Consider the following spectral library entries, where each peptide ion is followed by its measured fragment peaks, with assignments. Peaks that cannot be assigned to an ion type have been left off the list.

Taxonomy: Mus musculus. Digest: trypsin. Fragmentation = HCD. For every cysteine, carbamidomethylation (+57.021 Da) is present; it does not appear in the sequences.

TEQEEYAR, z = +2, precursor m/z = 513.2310
84.045 [22] [E-H2O immonium]
101.071 [37] [Q immonium]
102.055 [27] [E immonium]
175.119 [86] [y1]
203.103 [100] [a2]
231.097 [41] [b2]
246.157 [24] [y2]
389.181 [26] [y6-H2O++]
409.218 [21] [y3]
538.263 [31] [y4]
667.307 [21] [y5]
777.362 [27] [y6-H2O]
795.360 [39] [y6]
Match probability: 99%

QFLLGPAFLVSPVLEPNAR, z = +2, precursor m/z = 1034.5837
248.139 [25] [a2]
276.133 [48] [b2]
371.205 [21] [b3-H2O]
372.189 [20] [b3-NH3]
389.218 [78] [b3]
457.249 [61] [y4]
542.300 [17] [b5-NH3]
895.503 [54] [y8]
982.527 [100] [y9]
1025.584 [18] [precursor-H2O++]
1081.597 [70] [y10]
1194.683 [46] [y11]
1341.739 [29] [y12]
1509.844 [84] [y14]
1566.858 [97] [y15]
1679.933 [32] [y16]
Match probability: 99%

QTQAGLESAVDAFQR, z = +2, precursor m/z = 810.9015
120.081 [12] [F immonium]
175.119 [28] [y1]
212.103 [33] [b2-H2O]
230.114 [25] [b2]
303.179 [11] [y2]
340.161 [24] [b3-H2O]
341.145 [46] [b3-NH3]
358.173 [21] [b3]
411.199 [20] [b4-H2O]
412.182 [38] [b4-NH3]
429.213 [13] [b4]
450.245 [18] [y3]
469.204 [58] [b5-NH3]
521.284 [58] [y4]
582.291 [17] [b6-NH3]
636.310 [46] [y5]
687.344 [14] [y13-H2O++]
735.378 [35] [y6]
801.898 [90] [precursor-H2O++]
806.415 [34] [y7]
893.448 [91] [y8]
1004.478 [12] [y9-H2O]
1022.491 [97] [y9]
1135.578 [29] [y10]
1192.597 [100] [y11]
1263.636 [65] [y12]
1391.695 [25] [y13]
Match probability: 99%

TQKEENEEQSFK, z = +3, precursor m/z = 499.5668
120.081 [34] [F immonium]
129.102 [100] [y1-H2O]
130.086 [40] [y1-NH3]
147.113 [67] [y1]
230.113 [27] [b2]
294.180 [22] [y2]
381.214 [32] [y3]
491.259 [17] [y4-H2O]
492.245 [27] [y4-NH3]
509.270 [31] [y4]
616.291 [17] [b5]
620.297 [24] [y5-H2O]
634.291 [34] [y10++]
638.309 [39] [y5]
767.358 [24] [y6]
Match probability: 99%